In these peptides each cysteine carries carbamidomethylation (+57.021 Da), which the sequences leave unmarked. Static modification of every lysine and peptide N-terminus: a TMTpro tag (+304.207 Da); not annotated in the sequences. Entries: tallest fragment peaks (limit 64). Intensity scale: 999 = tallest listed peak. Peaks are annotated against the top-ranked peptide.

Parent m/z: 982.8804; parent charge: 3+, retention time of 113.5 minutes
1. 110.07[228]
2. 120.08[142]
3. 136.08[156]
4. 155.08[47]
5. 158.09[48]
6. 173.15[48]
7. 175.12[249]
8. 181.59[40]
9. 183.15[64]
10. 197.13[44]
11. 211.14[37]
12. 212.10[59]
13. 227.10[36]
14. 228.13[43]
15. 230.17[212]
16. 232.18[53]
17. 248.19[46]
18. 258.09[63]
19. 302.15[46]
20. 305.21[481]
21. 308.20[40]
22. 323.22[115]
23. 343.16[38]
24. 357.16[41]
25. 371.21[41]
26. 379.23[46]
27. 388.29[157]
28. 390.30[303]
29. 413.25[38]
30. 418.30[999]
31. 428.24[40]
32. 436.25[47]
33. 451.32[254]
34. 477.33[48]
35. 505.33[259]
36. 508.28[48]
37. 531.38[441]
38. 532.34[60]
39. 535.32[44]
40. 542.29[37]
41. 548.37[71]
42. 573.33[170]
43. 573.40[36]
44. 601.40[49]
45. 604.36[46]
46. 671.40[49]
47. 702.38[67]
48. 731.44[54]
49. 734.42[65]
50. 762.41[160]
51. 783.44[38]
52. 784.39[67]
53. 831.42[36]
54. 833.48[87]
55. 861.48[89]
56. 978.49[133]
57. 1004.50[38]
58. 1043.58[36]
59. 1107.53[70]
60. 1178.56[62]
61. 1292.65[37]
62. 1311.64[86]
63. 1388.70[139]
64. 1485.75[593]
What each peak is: 175.12 (y1 +R) | 573.33 (y5) | 702.38 (y6 +E) | 831.42 (y7 +E) | 978.49 (y8 +F) | 1107.53 (y9 +E) | 1178.56 (y10 +A) | 1388.70 (y12 +PL) | 1485.75 (y13 +P) | 1043.58 (y16^2 +PAK) | 418.30 (b1 +L) | 505.33 (b2 +S) | 762.41 (b4 +PC) | 861.48 (b5 +V) | 731.44 (b8^2 +PAK) | 158.09 (y1-NH3) | 390.30 (a1) | 477.33 (a2) | 734.42 (a4) | 833.48 (a5) | 183.15 (PL-CO internal) | 197.13 (VP internal) | 211.14 (PL internal) | 258.09 (PC internal) | 308.20 (PPL internal) | 357.16 (PCV internal) | 379.23 (PPLA internal) | 508.28 (PPLAE internal) | 601.40 (PAK internal) | 120.08 (imm(F)) | 305.21 (tag ion)
Peptide: LSPCVPAKPPLAEFEEGLLDR - 99%
Modifications: only the fixed ones | Elemental formula: C121[13C]14H218N28[15N]4O38S | Theoretical neutral mass: 2945.6182 Da | Error: +0.4 ppm | Intensity explained: 63% | Bonds covered: 13 of 20 | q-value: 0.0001 | From protein: NGFI-A-binding protein 2 (Nab2, Q61127) | Location: 478-498 | Organism: Mus musculus | Observed mass: 2945.619 Da | Residues the ladder does not order: P3-C4, P6-K8, P10-L11, G17-D20

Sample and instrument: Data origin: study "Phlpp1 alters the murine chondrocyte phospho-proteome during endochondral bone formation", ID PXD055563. The sample was taken from Mus musculus. Sample details: material: chondrocytes; extract: total protein (unenriched); fraction: 08. The peptides result from digestion with trypsin. The mass spectrometer was Orbitrap Fusion Lumos.